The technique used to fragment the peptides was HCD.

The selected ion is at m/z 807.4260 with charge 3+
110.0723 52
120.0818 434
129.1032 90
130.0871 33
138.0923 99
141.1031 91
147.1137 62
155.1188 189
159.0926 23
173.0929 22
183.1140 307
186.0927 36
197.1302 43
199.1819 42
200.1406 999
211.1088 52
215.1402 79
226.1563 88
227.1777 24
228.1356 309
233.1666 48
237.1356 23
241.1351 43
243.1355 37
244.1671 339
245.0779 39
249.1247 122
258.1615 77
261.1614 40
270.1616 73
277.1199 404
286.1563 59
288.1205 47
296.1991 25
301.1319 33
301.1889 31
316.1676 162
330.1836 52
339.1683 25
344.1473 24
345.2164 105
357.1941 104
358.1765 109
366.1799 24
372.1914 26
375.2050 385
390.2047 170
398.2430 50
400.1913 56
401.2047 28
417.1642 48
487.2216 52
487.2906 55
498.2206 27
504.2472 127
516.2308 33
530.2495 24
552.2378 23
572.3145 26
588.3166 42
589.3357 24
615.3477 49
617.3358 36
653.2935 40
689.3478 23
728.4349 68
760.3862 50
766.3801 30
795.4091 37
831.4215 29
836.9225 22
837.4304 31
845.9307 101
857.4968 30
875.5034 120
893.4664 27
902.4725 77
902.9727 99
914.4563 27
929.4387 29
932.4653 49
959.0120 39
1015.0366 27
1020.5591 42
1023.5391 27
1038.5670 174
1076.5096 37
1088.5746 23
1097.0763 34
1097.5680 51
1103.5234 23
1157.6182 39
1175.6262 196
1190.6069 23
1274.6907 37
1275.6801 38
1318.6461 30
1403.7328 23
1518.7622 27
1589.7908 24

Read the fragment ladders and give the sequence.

Charge 3+ and m/z 807.4260 put the neutral mass of the precursor at 2419.256 Da.

Starting from water plus a proton (19.018), the y series reads from the C-terminus:
y1 147.1137: +128.0959 = K
y2 244.1671: +97.0534 = P
y3 345.2164: +101.0493 = T
y5 487.2906: +142.0742 = perhaps A + A
y6 615.3477: +128.0571 = Q
y7 728.4349: +113.0872 = L/I
y8 875.5034: +147.0685 = F
y9 1038.5670: +163.0636 = Y
y10 1175.6262: +137.0592 = H
y11 1274.6907: +99.0645 = V
y12 1403.7328: +129.0421 = E
y13 1518.7622: +115.0294 = D
y14 1589.7908: +71.0286 = A
Last y ion to whole peptide (MH+): 830.47 = an open gap

b series, read from the N-terminus, starting from a proton (1.007):
b2 228.1356: +227.1283 = a mass that would fit A + R, or L/I + N, or Q + V
b3 375.2050: +147.0694 = F
b4 504.2472: +129.0422 = E
b5 617.3358: +113.0886 = L/I

b 617.3358 plus y 1589.7908 differs from the neutral mass plus two protons by 214.14 = a mass that would fit L/I + T

Reading, N- to C-terminus: <227.1283>FEL<214.14>ADEVHYFLQ<142.0742>TPK (unresolved stretches are given as masses). Read L as L or I.

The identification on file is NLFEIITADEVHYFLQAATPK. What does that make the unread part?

Gap 227.1283 -> NL (227.127)
Gap 214.14 -> IT (214.132)
Gap 142.0742 -> AA (142.074)
Whole peptide: calculated 2419.242 Da, measured 2419.256.

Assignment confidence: confident, 99%
Ions assigned:
200.14,a2
120.08,imm. F
277.12,int(FE)
375.21,b3
244.17,y2
228.14,b2
1175.63,y10
1038.57,y9
390.20,int(LFE)
504.25,b4
249.12,int(FE-CO)
875.50,y8
358.18,b3-NH3
345.22,y3
357.19,b3-H2O
845.93,y15²⁺
902.97,y16²⁺+i
129.10,y1-H2O
226.16,y2-H2O
215.14,int(IT)
902.47,y16²⁺
728.43,y7
147.11,y1
487.29,y5
487.22,b4-NH3
110.07,imm. H
211.11,b2-NH3
398.24,y4-H2O
615.35,y6
417.16,int(TADE)
233.17,int(LF-CO)
288.12,int(TAD)
197.13,int(IT-H2O)
199.18,int(II-CO)
1020.56,y9-H2O
588.32,y10²⁺
261.16,int(LF)
1157.62,y10-H2O
245.08,int(DE)
959.01,y17²⁺
1274.69,y11
795.41,y14²⁺
243.14,int(EI)
617.34,b5
1097.08,y19²⁺
130.09,y1-NH3
301.13,int(HY)
837.43,y15-H2O²⁺+i
857.50,y8-H2O
401.20,int(ITAD)
1518.76,y13
1023.54,y18²⁺
893.47,y16-H2O²⁺
372.19,int(QAAT)
344.15,int(DEV)
589.34,a5
1589.79,y14
366.18,int(EVH)
227.18,int(II)
237.14,int(VH)
1403.73,y12
836.92,y15-H2O²⁺
173.09,int(TA)